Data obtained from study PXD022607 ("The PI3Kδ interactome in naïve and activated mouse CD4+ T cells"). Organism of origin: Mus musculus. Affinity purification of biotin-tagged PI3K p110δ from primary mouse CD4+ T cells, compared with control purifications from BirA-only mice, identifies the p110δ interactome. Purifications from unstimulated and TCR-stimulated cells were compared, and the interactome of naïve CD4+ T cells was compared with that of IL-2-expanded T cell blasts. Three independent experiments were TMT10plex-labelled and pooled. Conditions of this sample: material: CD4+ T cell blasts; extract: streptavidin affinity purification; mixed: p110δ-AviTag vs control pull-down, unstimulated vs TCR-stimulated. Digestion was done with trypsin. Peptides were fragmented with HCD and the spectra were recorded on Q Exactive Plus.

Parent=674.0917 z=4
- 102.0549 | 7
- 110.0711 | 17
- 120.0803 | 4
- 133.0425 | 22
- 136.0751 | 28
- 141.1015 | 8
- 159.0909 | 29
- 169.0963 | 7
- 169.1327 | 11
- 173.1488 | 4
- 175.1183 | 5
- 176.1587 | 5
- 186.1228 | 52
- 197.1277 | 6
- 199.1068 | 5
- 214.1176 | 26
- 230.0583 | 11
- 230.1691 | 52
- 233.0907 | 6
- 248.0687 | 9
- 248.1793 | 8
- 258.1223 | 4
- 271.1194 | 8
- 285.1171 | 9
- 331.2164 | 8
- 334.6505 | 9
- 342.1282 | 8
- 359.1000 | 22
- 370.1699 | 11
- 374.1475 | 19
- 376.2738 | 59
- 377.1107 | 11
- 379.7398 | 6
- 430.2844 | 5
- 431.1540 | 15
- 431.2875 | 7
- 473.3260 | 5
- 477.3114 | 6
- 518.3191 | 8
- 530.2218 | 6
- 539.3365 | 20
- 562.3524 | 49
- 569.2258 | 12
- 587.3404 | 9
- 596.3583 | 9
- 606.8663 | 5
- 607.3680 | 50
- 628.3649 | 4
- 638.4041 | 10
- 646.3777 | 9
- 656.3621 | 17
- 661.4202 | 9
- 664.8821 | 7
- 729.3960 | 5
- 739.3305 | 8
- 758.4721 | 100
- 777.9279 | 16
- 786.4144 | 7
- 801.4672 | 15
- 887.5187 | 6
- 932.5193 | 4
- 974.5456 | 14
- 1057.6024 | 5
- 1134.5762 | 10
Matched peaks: 102.0549 is imm(E), 110.0711 is imm(H), 120.0803 is imm(F), 136.0751 is imm(Y), 159.0909 is imm(W), 230.1691 is whole tag, 285.1171 is b4^2, 334.6505 is b5^2, 342.1282 is internal DPE, 370.1699 is b6^2, 376.2738 is y1, 477.3114 is y4^2, 539.3365 is y2, 569.2258 is b4, 596.3583 is y3, 607.3680 is y6^2, 656.3621 is y7-NH3^2, 664.8821 is y7^2, 729.3960 is y8^2, 739.3305 is b6, 777.9279 is y9^2
Top candidate: HM[Oxidation]FHVAWVDPEDPYK[TMT6plex]GYK[TMT6plex]
Est. probability: 90%
Chemical formula: C121[13C]8H183N27[15N]2O32S; Calculated monoisotopic mass: 2692.3514 Da; Precursor mass error: -5.1 ppm; Backbone bonds with an ion: 11 of 17; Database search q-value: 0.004; From protein: Acetyl-CoA carboxylase 1 (Acaca, Q5SWU9); Position in protein: 1731-1748; Protein's organism: Mus musculus; Precursor neutral mass: 2692.338 Da